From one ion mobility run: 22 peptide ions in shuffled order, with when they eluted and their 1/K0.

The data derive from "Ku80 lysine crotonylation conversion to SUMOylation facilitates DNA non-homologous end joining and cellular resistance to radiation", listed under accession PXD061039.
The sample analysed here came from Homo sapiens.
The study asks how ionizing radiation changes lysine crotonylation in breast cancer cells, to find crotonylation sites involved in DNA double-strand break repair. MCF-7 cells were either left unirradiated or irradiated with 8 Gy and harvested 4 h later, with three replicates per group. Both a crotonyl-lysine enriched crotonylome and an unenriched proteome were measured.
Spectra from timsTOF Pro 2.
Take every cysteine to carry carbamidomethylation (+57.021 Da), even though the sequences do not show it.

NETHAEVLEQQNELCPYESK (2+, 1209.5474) RT 26.5 min; 1/K0 = 1.242
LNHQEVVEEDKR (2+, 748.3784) RT 1.7 min; 1/K0 = 1.041
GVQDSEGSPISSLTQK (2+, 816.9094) RT 27.8 min; 1/K0 = 1.056
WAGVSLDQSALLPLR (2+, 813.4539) RT 71.6 min; 1/K0 = 1.078
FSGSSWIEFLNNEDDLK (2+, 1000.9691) RT 76.4 min; 1/K0 = 1.188
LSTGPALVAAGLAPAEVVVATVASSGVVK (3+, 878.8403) RT 88.5 min; 1/K0 = 1.149
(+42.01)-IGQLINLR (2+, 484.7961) RT 18.8 min; 1/K0 = 0.874
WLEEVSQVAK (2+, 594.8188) RT 35.5 min; 1/K0 = 0.917
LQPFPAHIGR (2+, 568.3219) RT 23.1 min; 1/K0 = 0.912
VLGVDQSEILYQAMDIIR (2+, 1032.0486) RT 83.4 min; 1/K0 = 1.218
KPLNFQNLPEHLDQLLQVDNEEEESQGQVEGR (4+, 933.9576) RT 67.5 min; 1/K0 = 0.936
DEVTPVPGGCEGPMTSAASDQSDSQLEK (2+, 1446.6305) RT 37.9 min; 1/K0 = 1.343
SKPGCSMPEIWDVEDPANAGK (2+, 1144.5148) RT 45.2 min; 1/K0 = 1.224
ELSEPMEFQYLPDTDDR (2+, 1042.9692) RT 58.6 min; 1/K0 = 1.195
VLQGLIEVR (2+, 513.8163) RT 38.0 min; 1/K0 = 0.876
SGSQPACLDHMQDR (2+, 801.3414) RT 7.9 min; 1/K0 = 1.038
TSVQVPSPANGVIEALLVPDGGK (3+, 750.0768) RT 79.5 min; 1/K0 = 1.011
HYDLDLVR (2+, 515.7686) RT 23.2 min; 1/K0 = 0.875
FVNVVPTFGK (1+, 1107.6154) RT 44.6 min; 1/K0 = 0.819
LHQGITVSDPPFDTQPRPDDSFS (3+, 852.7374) RT 44.6 min; 1/K0 = 0.961
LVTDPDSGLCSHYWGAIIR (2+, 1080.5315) RT 55.6 min; 1/K0 = 1.252
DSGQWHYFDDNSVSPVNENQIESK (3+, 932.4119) RT 46.2 min; 1/K0 = 0.983